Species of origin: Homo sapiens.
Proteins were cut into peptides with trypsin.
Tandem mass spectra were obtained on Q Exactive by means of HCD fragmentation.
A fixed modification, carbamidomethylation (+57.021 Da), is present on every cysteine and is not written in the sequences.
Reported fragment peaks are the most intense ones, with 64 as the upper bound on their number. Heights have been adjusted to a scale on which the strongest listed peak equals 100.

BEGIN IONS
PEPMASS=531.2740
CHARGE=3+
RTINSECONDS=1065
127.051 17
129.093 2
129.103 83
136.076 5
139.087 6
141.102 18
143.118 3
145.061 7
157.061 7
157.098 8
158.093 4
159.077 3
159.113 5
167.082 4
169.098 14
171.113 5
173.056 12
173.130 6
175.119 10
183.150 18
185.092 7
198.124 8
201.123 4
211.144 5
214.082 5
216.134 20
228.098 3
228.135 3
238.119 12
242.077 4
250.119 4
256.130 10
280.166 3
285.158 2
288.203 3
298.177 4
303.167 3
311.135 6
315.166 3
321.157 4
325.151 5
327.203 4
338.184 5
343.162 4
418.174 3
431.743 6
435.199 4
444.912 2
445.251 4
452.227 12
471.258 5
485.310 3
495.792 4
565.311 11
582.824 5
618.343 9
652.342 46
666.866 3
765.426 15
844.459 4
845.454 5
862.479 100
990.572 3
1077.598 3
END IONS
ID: GDSPASSKPISINYR
Conf.: 99%
Precursor mass error: -0.0 ppm
Organism: Homo sapiens
Matched peaks:
136.08 → imm(Y)
141.10 → int PA-CO
145.06 → a(2)
157.10 → int SP-CO
158.09 → y(1)-NH3
159.08 → int AS
167.08 → int SP-H2O
169.10 → int PA
173.06 → b(2)
173.13 → int IS-CO
175.12 → y(1)
183.15 → int PI-CO
185.09 → int SP
198.12 → int SK-H2O
201.12 → int IS
211.14 → int PI
216.13 → int SK
228.14 → int IN
238.12 → int SPA-H2O
242.08 → b(3)-H2O
256.13 → int SPA
280.17 → int PIS-H2O
285.16 → int SSK-H2O
298.18 → int PIS
303.17 → int SSK
315.17 → int SIN
321.16 → y(2)-NH3
338.18 → y(2)
343.16 → int SPAS
431.74 → y(7)^2
435.20 → y(3)-NH3
444.91 → y(12)^3
452.23 → y(3)
471.26 → int PASSK
495.79 → y(8)^2
565.31 → y(4)
582.82 → y(10)^2
618.34 → y(11)^2
652.34 → y(5)
666.87 → y(12)^2
765.43 → y(6)
845.45 → y(7)-NH3
862.48 → y(7)
990.57 → y(8)
1077.60 → y(9)